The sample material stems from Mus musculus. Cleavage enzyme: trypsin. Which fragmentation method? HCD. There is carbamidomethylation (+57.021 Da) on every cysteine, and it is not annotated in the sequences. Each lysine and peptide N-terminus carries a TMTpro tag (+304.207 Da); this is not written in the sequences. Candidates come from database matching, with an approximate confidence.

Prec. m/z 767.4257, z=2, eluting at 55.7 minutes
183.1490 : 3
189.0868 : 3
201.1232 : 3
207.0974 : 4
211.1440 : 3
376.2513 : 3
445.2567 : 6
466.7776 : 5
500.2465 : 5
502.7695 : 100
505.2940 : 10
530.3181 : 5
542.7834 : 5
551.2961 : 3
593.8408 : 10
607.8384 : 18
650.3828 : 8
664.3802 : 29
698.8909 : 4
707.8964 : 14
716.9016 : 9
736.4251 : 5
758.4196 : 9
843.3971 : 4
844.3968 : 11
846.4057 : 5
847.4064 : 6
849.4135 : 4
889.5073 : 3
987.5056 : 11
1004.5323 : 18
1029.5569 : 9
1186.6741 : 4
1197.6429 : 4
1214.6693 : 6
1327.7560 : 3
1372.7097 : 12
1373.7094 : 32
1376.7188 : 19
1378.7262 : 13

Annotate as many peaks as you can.
207.0974 y2 +ST; 530.3181 y5 +PII; 1029.5569 y9; 376.2513 b1 +A; 505.2940 b2 +E; 889.5073 b5 +LRD; 445.2567 b5^2+; 1004.5323 b6 +D; 502.7695 b6^2+; 551.2961 b7^2+ +P; 1214.6693 b8 +I; 607.8384 b8^2+; 1327.7560 b9 +I; 664.3802 b9^2+; 707.8964 b10^2+ +S; 189.0868 y2-H2O; 987.5056 b6-NH3; 542.7834 b7-NH3^2+; 1197.6429 b8-NH3; 698.8909 b10-H2O^2+; 1186.6741 a8; 758.4196 precursor-H2O^2+; 183.1490 int PI-CO; 201.1232 int IS; 211.1440 int PI; 500.2465 int LRDD

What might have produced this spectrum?
AELRDDPIIST (prob. 0.99)

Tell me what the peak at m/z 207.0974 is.
The signal at m/z 207.0974 corresponds to y2, namely the last 2 residues (ST), charge 1+.

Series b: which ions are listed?
b1, b2, b5, b6, b7, b8, b9 and b10.

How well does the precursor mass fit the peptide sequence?
Referenced to the computed m/z of 767.4258, the error is -0.1 ppm.

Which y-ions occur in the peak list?
y2, y5 and y9.